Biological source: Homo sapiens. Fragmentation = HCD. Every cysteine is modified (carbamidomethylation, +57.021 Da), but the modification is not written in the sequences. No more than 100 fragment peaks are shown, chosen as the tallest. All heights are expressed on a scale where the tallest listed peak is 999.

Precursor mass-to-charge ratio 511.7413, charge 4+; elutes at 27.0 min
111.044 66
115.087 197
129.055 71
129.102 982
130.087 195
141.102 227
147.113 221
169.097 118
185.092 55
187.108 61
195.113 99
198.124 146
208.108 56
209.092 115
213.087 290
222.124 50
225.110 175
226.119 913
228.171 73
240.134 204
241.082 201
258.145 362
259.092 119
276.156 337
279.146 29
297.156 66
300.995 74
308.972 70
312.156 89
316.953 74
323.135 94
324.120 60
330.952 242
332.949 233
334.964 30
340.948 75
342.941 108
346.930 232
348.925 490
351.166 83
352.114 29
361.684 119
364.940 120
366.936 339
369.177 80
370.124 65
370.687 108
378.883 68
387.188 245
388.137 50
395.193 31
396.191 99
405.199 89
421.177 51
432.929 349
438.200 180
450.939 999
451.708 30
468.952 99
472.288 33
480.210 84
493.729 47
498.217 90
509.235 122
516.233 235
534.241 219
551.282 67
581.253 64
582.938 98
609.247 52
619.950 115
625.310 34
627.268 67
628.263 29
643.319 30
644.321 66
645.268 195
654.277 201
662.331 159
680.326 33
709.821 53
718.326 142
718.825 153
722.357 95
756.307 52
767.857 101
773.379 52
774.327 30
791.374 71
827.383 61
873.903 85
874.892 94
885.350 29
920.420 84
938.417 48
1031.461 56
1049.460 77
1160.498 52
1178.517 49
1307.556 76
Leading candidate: APQPDVKEEEEEKEEEK selected as M+1
Estimated confidence: fairly confident, 90%
Runners-up: -
Modifications: none
Bonds covered: 15 of 16
Protein's organism: Homo sapiens
Order taken from the database: P4-D5
Peaks accounted for:
- 129.102: y1-H2O
- 130.087: y1-NH3
- 141.102: a2
- 147.113: y1
- 169.097: b2
- 258.145: y2-H2O
- 276.156: y2
- 279.146: b3-H2O
- 297.156: b3
- 312.156: internal-PDV
- 370.124: internal-EEE-H2O
- 387.188: y3-H2O
- 388.137: internal-EEE
- 396.191: y6^2+
- 405.199: y3
- 438.200: internal-PQPD
- 451.708: y7-H2O^2+
- 493.729: y16^4+
- 509.235: b5
- 516.233: y4-H2O
- 534.241: y4
- 581.253: y9-NH3^2+
- 582.938: y14^3+
- 644.321: y5-H2O
- 645.268: y10-H2O^2+
- 654.277: y10^2+
- 662.331: y5
- 709.821: y11-NH3^2+
- 718.326: y11^2+
- 718.825: y11^2+ isotope
- 767.857: y12^2+
- 773.379: y6-H2O
- 791.374: y6
- 873.903: y14^2+
- 920.420: y7
- 1031.461: y8-H2O
- 1049.460: y8
- 1160.498: y9-H2O
- 1178.517: y9
- 1307.556: y10